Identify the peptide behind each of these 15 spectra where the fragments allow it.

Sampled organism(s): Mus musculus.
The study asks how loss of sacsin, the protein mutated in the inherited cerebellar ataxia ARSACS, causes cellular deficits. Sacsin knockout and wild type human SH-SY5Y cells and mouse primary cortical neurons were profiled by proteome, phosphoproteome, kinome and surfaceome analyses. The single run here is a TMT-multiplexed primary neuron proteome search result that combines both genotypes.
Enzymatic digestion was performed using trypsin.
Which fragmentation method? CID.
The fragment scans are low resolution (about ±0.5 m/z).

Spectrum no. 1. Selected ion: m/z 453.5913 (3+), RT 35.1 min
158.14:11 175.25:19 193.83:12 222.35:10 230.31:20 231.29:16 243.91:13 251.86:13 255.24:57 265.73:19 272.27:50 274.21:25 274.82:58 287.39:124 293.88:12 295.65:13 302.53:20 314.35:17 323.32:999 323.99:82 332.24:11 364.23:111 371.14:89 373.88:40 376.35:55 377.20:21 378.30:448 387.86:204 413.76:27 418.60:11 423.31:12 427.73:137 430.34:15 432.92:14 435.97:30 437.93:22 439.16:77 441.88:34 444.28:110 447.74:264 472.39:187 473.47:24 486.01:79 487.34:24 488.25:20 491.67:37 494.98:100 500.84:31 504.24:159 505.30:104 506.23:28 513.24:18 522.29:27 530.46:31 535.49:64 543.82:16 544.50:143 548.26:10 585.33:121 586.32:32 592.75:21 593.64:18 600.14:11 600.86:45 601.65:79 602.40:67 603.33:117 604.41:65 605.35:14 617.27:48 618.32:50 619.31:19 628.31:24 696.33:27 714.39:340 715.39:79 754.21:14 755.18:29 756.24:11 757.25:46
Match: [+229.1629]-RGSDELTVPR 0.99
Theoretical neutral mass: 1357.7517 Da
Source protein: SRC kinase signaling inhibitor 1 (Srcin1, Q9QWI6)
Location: 1052-1061
Peak assignments:
ion	m/z
y2	272.27
y3	371.14
y4	472.39
y5	585.33
y6	714.39
y9^2	487.34
b4^2	323.32
b5^2	387.86
b6^2	444.28
b7^2	494.98
b8^2	544.50
b9^2	592.75
b4-17	628.31
p-18^3	447.74
y4 iso1	473.47
y5 iso1	586.32
y6 iso1	715.39

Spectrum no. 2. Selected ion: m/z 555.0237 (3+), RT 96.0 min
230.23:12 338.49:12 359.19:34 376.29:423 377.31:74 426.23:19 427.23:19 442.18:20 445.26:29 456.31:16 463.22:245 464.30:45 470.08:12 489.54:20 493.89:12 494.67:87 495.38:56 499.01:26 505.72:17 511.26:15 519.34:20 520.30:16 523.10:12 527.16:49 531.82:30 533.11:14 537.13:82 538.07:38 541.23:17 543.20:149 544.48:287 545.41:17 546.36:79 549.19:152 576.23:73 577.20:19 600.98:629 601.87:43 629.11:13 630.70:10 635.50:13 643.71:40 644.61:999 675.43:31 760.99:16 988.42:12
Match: [+229.1629]-ALAQYLVVLSK[+229.1629] 0.90
Theoretical neutral mass: 1662.0486 Da
Source protein: Huntingtin (Htt, P42859)
Location: 2203-2213
Peak assignments:
ion	m/z
y1	376.29
y2	463.22
y3	576.23
y4	675.43
b7^2	494.67
b8^2	544.48
b9^2	600.98
b10^2	644.61
y1-17	359.19
p-18^3	549.19
y1 iso1	377.31
y2 iso1	464.30
y3 iso1	577.20

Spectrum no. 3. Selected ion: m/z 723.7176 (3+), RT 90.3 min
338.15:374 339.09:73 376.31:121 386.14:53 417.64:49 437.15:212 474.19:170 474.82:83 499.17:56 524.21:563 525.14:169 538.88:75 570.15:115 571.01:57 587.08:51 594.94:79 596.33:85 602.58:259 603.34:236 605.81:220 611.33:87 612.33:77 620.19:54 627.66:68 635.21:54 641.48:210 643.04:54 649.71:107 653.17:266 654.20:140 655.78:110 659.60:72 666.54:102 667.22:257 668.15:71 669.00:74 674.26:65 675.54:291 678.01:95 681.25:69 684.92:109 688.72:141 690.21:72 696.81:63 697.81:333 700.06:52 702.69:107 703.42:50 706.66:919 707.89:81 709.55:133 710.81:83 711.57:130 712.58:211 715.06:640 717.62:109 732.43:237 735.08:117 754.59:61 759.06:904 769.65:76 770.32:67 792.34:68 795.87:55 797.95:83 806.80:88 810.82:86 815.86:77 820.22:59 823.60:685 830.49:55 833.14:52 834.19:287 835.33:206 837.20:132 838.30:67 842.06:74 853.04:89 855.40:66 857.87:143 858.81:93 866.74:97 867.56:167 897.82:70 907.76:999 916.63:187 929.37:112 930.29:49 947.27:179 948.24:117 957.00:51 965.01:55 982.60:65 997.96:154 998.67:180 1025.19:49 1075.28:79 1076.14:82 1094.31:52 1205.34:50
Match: [+229.1629]-YVQDVLQEQLAESVYR 0.99
Theoretical neutral mass: 2168.1316 Da
Source protein: Nitric oxide synthase 1 (Nos1, Q9Z0J4)
Location: 1322-1337
Peak assignments:
ion	m/z
y2	338.15
y3	437.15
y4	524.21
y5	653.17
y7	837.20
y9	1094.31
b3	620.19
b4	735.08
b5	834.19
b11^2	759.06
b12^2	823.60
b14^2	916.63
b15^2	997.96
y5-18	635.21
b6-18	929.37
b14-18^2	907.76
y4 iso1	525.14
y5 iso1	654.20
y7 iso1	838.30
b6-18 iso1	930.29

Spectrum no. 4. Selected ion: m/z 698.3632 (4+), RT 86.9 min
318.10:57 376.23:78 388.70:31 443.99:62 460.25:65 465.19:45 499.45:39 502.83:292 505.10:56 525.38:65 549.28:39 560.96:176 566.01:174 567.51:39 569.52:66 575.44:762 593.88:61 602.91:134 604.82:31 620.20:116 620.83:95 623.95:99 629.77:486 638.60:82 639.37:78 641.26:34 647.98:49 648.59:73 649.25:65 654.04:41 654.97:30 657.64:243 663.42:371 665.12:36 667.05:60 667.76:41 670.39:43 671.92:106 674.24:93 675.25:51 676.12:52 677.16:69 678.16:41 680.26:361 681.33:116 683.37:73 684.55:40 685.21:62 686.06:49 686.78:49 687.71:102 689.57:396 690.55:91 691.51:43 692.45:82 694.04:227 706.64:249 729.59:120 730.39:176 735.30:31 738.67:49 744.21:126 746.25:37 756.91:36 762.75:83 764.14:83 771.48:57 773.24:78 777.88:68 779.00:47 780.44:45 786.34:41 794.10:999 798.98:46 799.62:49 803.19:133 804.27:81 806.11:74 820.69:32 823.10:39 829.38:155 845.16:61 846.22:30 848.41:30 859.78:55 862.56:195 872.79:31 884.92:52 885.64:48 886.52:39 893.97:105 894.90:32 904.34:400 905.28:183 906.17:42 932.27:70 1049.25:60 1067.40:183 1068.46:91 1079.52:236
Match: [+229.1629]-C[+57.0215]DRDLDELIVQHYTELTTAIR 0.99
Theoretical neutral mass: 2789.4221 Da
Source protein: Exocyst complex component 4 (Exoc4, O35382)
Location: 54-74
Peak assignments:
ion	m/z
y4	460.25
y5	560.96
y6	674.24
y7	803.19
y8	904.34
y9	1067.40
y10^2	602.91
y14^2	829.38
y15^2	893.97
y19^3	762.75
b2	505.10
b6^2	502.83
b9^2	680.26
b10^2	729.59
b11^2	794.10
b12^2	862.56
b12^3	575.44
b13^3	629.77
b14^3	663.42
b16^3	744.21
p-18^4	694.04
y6 iso1	675.25
y7 iso1	804.27
y8 iso1	905.28
y9 iso1	1068.46

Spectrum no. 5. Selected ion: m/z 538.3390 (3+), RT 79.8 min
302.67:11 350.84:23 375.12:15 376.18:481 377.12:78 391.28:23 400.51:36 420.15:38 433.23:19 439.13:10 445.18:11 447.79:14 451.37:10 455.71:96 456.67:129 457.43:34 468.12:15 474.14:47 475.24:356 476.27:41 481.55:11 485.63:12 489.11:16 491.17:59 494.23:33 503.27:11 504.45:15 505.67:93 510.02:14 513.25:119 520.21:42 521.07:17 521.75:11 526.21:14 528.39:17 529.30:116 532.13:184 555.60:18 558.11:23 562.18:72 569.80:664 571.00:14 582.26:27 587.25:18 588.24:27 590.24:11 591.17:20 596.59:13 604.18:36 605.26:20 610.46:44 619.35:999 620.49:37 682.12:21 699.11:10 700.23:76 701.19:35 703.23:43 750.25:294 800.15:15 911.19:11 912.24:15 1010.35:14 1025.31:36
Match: [+229.1629]-AASVPALADLVK[+229.1629] 0.90
Theoretical neutral mass: 1611.9965 Da
Source protein: SH3 and multiple ankyrin repeat domains protein 2 (Shank2, Q80Z38)
Location: 1053-1064
Peak assignments:
ion	m/z
y1	376.18
y2	475.24
y3	588.24
y4	703.23
b4	558.11
b7^2	420.15
b8^2	455.71
b9	1025.31
b9^2	513.25
b10^2	569.80
b11^2	619.35
p-18^3	532.13
y1 iso1	377.12
y2 iso1	476.27

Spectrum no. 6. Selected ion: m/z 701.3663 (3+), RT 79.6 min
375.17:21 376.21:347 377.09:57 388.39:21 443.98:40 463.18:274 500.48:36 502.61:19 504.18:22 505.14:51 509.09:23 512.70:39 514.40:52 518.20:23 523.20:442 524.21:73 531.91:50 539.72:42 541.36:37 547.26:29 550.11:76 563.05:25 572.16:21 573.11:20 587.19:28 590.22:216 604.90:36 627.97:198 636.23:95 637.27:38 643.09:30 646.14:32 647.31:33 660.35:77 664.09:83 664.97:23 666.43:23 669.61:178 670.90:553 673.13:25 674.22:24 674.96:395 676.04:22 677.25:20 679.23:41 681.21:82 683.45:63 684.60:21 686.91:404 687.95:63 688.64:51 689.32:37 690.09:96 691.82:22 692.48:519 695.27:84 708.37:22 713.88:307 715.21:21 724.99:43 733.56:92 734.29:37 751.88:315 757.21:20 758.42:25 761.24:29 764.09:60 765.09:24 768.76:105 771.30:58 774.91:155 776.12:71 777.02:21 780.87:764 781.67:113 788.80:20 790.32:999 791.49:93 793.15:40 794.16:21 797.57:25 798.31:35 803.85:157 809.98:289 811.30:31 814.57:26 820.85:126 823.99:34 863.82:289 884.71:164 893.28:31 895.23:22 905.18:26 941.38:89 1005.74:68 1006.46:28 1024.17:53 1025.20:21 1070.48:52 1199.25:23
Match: [+229.1629]-YSESQAEGQEQLFK[+229.1629] 0.90
Theoretical neutral mass: 2101.0733 Da
Source protein: Vacuolar protein sorting 13D (Vps13d, B1ART2)
Location: 4245-4258
Peak assignments:
ion	m/z
y1	376.21
y2	523.20
y3	636.23
b6	895.23
b10^2	669.61
b11^2	733.56
b12^2	790.32
b13^2	863.82
y1 iso1	377.09
y2 iso1	524.21
y3 iso1	637.27

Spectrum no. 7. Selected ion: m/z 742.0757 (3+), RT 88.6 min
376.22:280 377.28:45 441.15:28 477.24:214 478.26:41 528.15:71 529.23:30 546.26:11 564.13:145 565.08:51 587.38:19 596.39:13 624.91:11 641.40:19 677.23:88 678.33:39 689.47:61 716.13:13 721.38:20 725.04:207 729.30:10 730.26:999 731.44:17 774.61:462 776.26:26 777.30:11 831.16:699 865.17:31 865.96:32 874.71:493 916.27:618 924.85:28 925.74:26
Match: [+229.1629]-VGEGFEETLGEAVISTK[+229.1629] 0.45 or [+229.1629]-VGEGFEETLGEAVLSTK[+229.1629] 0.45
Mass alone cannot separate the I and L versions.
Peak assignments (first sequence):
ion	m/z
y1	376.22
y2	477.24
y3	564.13
y4	677.23
y5	776.26
b12^2	725.04
b13^2	774.61
b14^2	831.16
b15^2	874.71
b16^2	924.85
y1 iso1	377.28
y2 iso1	478.26
y3 iso1	565.08
y4 iso1	678.33
y5 iso1	777.30

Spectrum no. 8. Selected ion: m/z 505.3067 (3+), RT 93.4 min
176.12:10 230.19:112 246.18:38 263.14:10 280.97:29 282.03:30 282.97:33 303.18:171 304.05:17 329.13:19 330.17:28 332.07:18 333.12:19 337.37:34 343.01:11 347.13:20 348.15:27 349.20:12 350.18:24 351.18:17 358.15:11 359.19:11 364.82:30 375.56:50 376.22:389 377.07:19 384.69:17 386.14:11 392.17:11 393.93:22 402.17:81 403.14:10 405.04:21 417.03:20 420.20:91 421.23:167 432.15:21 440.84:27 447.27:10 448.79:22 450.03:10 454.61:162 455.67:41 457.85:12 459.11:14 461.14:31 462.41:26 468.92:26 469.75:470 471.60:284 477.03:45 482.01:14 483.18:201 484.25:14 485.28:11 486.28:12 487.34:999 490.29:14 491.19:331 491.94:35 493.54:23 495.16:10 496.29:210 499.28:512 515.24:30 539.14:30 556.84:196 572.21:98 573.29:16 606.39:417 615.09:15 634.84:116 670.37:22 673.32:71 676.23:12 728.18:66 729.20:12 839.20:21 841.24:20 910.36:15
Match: [+229.1629]-QWALLTGLVGAR 0.99
Theoretical neutral mass: 1512.8979 Da
Source protein: Spectrin beta chain (Sptbn4, Q8VIE5)
Location: 517-528
Peak assignments:
ion	m/z
y2	246.18
y3	303.18
y4	402.17
y5	515.24
y6	572.21
y7	673.32
y7^2	337.37
y8^2	393.93
b5^2	421.23
b6^2	471.60
b8^2	556.84
b9^2	606.39
b10^2	634.84
b11^2	670.37
b7-18^2	491.19
a1	330.17
p-18^3	499.28
y4 iso1	403.14
y6 iso1	573.29

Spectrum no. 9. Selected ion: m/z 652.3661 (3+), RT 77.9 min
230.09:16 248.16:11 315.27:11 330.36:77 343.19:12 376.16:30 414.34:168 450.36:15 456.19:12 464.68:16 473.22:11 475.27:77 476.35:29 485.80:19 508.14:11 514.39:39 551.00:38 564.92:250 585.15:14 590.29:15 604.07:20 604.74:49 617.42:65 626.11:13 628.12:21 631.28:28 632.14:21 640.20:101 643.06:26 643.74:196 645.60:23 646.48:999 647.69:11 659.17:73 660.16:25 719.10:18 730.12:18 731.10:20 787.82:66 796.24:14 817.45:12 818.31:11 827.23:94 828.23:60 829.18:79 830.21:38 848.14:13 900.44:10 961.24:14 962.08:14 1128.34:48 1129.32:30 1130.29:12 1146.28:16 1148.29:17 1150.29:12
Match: [+229.1629]-LQEGLEAGTPAPGEK[+229.1629] 0.90
Theoretical neutral mass: 1954.0777 Da
Source protein: Mediator of RNA polymerase II transcription subunit 24 (Med24, Q99K74)
Location: 142-156
Peak assignments:
ion	m/z
y1	376.16
y4	659.17
y6	827.23
y6^2	414.34
b8^2	514.39
b9	1128.34
b9^2	564.92
b10-18^2	604.07
b4-17 or b11-18^2	640.20
p-18^3	646.48
y4 iso1	660.16
y6 iso1	828.23
b9 iso1	1129.32

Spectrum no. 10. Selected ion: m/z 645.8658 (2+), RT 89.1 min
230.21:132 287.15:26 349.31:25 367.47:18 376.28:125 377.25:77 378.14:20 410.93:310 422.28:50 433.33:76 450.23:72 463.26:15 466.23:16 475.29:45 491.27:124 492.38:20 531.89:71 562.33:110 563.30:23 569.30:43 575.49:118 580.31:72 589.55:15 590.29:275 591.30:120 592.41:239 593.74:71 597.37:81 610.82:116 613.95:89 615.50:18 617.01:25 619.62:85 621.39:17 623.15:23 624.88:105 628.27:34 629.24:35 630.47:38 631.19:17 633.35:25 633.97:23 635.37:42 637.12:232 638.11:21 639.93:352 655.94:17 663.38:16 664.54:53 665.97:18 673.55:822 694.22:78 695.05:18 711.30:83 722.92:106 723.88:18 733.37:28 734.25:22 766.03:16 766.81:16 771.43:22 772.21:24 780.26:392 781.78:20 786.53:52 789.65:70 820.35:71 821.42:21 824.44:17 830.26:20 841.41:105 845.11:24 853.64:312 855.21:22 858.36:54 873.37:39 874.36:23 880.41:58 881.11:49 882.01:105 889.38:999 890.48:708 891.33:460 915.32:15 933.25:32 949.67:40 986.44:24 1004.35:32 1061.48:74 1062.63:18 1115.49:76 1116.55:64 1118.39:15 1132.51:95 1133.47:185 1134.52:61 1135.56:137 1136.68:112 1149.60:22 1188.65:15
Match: [+229.1629]-GYFNFGK[+229.1629] 0.90
Theoretical neutral mass: 1289.7174 Da
Source protein: Transmembrane protein 87A (Tmem87a, Q8BXN9)
Location: 51-57
Peak assignments:
ion	m/z
y1	376.28
y2	433.33
y3	580.31
b1	287.15
b2	450.23
b3	597.37
b4	711.30
b5	858.36
y3-18	562.33
a2	422.28
a3	569.30
y5 or b5-17	841.41
p-18^2	637.12

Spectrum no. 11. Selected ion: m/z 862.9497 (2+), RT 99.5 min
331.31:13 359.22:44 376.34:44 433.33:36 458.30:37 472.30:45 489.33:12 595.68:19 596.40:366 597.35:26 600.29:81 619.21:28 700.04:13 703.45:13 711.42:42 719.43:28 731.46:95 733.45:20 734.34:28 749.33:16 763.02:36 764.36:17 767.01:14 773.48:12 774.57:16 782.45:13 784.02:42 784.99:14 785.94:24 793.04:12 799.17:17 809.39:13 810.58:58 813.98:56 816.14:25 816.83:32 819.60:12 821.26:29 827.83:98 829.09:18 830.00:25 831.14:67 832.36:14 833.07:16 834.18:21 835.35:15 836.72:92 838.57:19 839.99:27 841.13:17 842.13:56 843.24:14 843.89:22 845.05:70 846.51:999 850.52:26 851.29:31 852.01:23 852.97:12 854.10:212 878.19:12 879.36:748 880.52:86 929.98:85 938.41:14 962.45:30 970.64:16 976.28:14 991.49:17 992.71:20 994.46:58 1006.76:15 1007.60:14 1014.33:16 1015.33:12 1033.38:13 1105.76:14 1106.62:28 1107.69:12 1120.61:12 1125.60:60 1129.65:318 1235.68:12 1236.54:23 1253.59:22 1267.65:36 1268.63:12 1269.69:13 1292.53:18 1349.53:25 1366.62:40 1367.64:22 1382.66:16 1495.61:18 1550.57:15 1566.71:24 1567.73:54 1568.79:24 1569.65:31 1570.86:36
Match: [+229.1629]-ELQMDPADYGK[+229.1629] 0.99
Theoretical neutral mass: 1723.8857 Da
Source protein: Protein GOLM2 (Golm2, Q6P2L7)
Location: 418-428
Peak assignments:
ion	m/z
y1	376.34
y2	433.33
y3	596.40
y4	711.42
y6	879.36
y7	994.46
y8	1125.60
y9	1253.59
y10	1366.62
b1	359.22
b2	472.30
b3	600.29
b4	731.46
b5	846.51
b8	1129.65
y9-17	1236.54
p-18^2	854.10
y3 iso1	597.35
y6 iso1	880.52
y10 iso1	1367.64

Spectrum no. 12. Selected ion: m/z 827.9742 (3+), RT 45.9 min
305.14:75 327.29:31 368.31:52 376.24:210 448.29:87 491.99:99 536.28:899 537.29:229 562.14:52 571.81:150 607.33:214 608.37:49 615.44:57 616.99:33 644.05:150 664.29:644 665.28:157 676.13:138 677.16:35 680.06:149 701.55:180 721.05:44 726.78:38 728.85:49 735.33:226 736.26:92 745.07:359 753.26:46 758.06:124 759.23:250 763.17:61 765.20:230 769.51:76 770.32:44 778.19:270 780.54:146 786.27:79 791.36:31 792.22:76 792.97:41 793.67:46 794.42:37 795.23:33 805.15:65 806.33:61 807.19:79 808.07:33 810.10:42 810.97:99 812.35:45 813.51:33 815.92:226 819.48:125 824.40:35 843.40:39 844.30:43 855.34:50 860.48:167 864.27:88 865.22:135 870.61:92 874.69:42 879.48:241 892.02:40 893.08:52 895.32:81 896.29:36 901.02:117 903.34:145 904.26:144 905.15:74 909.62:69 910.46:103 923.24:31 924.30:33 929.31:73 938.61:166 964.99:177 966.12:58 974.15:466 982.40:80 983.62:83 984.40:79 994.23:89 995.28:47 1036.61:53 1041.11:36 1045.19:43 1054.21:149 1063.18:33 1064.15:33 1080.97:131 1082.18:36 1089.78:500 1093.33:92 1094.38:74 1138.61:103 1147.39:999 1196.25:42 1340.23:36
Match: [+42.0106]-M[+15.9949]DPNC[+57.0215]SC[+57.0215]ASDGSC[+57.0215]SC[+57.0215]AGAC[+57.0215]K[+229.1629] 0.99
Theoretical neutral mass: 2480.8996 Da
Source protein: Metallothionein-2 (Mt2, P02798)
Location: 1-20
Peak assignments:
ion	m/z
y1	376.24
y2	536.28
y3	607.33
y4	664.29
y5	735.33
y6^2	448.29
y7	982.40
y7^2	491.99
y8^2	571.81
y10^2	644.05
y11^2	701.55
y12^2	745.07
y13^2	780.54
y14^2	860.48
y17^2	1041.11
y18^2	1089.78
y19^2	1147.39
b2	305.14
b5	676.13
b6	763.17
b7	923.24
b8	994.23
b10	1196.25
b18^2	974.15
b15-18^2	865.22
b18-18^2	964.99
y2 iso1	537.29
y3 iso1	608.37
y4 iso1	665.28
b5 iso1	677.16
y5 iso1	736.26
b8 iso1	995.28

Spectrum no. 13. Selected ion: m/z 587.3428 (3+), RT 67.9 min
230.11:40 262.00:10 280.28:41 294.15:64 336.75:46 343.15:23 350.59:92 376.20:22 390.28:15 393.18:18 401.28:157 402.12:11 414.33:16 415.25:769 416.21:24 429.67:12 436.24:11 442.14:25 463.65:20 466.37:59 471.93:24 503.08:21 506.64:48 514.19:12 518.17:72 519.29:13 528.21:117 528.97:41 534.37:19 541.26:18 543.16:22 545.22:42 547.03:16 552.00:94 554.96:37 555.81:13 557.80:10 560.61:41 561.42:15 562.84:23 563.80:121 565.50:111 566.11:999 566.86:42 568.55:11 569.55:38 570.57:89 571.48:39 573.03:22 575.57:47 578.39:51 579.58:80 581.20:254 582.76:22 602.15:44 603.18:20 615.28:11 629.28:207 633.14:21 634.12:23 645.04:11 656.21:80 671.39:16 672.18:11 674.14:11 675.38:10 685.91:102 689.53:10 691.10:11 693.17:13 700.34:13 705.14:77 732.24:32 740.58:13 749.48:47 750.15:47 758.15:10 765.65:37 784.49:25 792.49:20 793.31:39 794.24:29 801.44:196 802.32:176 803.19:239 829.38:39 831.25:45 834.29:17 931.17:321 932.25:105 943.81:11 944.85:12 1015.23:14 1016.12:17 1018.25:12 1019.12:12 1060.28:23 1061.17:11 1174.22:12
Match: [+229.1629]-K[+229.1629]IEPEAMLQSR 0.99
Theoretical neutral mass: 1759.0068 Da
Source protein: Band 4.1-like protein 1 (Epb41l1, Q9Z2H5)
Location: 709-719
Peak assignments:
ion	m/z
y8	931.17
y8^2	466.37
b2^2	350.59
b3^2	415.25
b5^2	528.21
b6^2	563.80
b7^2	629.28
b8^2	685.91
b9^2	750.15
a3	801.44
y8 iso1	932.25

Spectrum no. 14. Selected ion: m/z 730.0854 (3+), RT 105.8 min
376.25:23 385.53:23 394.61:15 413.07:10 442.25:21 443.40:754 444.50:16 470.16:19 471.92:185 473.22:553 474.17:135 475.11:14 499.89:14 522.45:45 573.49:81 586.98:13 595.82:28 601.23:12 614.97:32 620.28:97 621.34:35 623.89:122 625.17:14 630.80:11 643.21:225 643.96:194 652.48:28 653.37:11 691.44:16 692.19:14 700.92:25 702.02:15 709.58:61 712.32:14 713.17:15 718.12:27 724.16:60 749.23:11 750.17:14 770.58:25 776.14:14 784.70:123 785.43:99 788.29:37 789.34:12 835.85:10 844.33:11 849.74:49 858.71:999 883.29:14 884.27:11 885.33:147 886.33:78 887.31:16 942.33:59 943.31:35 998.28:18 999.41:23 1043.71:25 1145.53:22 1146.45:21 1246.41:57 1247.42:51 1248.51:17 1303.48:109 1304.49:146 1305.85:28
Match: [+229.1629]-ALQDILDFTGPPAFPK[+229.1629] 0.99
Theoretical neutral mass: 2187.2345 Da
Source protein: MAP7 domain-containing protein 2 (Map7d2, A2AG50)
Location: 734-749
Peak assignments:
ion	m/z
y2	473.22
y3	620.28
y5	788.29
y6	885.33
y6^2	443.40
y7	942.33
y7^2	471.92
y9^2	595.82
y11^2	709.58
b8	1145.53
b8^2	573.49
b9	1246.41
b9^2	623.89
b10	1303.48
b13^2	784.70
b14^2	858.71
b10-18^2	643.21
y2 iso1	474.17
y3 iso1	621.34
y5 iso1	789.34
y6 iso1	886.33
y7 iso1	943.31
b9 iso1	1247.42

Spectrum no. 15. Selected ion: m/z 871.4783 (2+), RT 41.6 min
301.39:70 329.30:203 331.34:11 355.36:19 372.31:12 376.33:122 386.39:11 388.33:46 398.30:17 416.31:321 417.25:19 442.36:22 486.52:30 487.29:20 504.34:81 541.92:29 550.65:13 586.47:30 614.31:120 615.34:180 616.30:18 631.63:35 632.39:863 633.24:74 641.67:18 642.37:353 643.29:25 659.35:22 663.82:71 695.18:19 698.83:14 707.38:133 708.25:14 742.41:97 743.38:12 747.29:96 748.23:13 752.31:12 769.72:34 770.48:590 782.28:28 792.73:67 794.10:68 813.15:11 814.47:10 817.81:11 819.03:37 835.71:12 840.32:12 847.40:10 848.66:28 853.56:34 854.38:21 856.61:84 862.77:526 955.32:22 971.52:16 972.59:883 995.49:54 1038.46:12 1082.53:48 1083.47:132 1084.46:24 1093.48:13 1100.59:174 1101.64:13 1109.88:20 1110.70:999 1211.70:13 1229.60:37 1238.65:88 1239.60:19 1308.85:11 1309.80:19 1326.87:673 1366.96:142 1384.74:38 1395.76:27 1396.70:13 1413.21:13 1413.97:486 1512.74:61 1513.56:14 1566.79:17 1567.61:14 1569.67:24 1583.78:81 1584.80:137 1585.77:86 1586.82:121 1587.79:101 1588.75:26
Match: [+229.1629]-VSPEQPQDQQK[+229.1629] 0.99
Theoretical neutral mass: 1740.9412 Da
Source protein: Protein piccolo (Pclo, Q9QYX7)
Location: 1377-1387
Peak assignments:
ion	m/z
y1	376.33
y2	504.34
y3	632.39
y4	747.29
y6	972.59
y7	1100.59
y8	1229.60
y9	1326.87
y9^2	663.82
y10	1413.97
y10^2	707.38
b1	329.30
b2	416.31
b4	642.37
b5	770.48
b7	995.49
b8	1110.70
b9	1238.65
b10	1366.96
y2-18	486.52
y7-18^2	541.92
y10-18	1395.76
a1	301.39
a2	388.33
a5	742.41
a4 or y3-18	614.31
y8^2 or y3-17	615.34
p-18^2	862.77
b2 iso1	417.25
y3 iso1	633.24
b4 iso1	643.29
y4 iso1	748.23
y7 iso1	1101.64
b9 iso1	1239.60